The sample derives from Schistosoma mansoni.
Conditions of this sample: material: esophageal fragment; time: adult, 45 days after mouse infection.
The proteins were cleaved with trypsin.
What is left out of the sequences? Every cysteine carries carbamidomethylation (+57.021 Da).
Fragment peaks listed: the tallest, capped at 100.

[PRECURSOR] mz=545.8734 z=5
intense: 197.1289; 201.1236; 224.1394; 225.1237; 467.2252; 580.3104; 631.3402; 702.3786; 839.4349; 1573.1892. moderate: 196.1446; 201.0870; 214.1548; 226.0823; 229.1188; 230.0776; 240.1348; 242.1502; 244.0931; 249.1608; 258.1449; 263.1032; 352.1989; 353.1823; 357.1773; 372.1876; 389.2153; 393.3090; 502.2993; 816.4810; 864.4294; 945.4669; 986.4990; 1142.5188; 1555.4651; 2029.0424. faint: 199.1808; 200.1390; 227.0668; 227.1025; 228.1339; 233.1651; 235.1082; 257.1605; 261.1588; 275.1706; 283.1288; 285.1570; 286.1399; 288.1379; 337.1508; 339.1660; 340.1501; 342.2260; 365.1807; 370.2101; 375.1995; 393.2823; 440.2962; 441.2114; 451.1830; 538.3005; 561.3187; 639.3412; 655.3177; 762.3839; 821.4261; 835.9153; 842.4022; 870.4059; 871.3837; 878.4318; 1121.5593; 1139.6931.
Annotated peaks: 275.1706 y2; 389.2153 y3; 502.2993 y4; 631.3402 y5; 702.3786 y6; 839.4349 y7; 986.4990 y8; 242.1502 b2; 370.2101 b3; 257.1605 y2-H2O; 258.1449 y2-NH3; 372.1876 y3-NH3; 821.4261 y7-H2O; 224.1394 b2-H2O; 225.1237 b2-NH3; 352.1989 b3-H2O; 353.1823 b3-NH3; 467.2252 b4-H2O; 580.3104 b5-H2O; 842.4022 b7-H2O; 214.1548 a2; 200.1390 int LN-CO; 201.0870 int AE; 201.1236 int DL-CO; 228.1339 int LN; 229.1188 int DL; 230.0776 int DN; 233.1651 int LF-CO; 235.1082 int FD-CO; 244.0931 int QD; 261.1588 int LF; 263.1032 int FD; 357.1773 int LQD
Sequences that fit:
1. QLQDLFDNDKNTHGLFHAELNQK (confidence 90%)
Calculated mass: 2724.3256 Da; Precursor error: +1.8 ppm; Intensity explained: 65%; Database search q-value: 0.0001; Residues the ladder does not order: Q1-L2, D4-L15, Q22-K23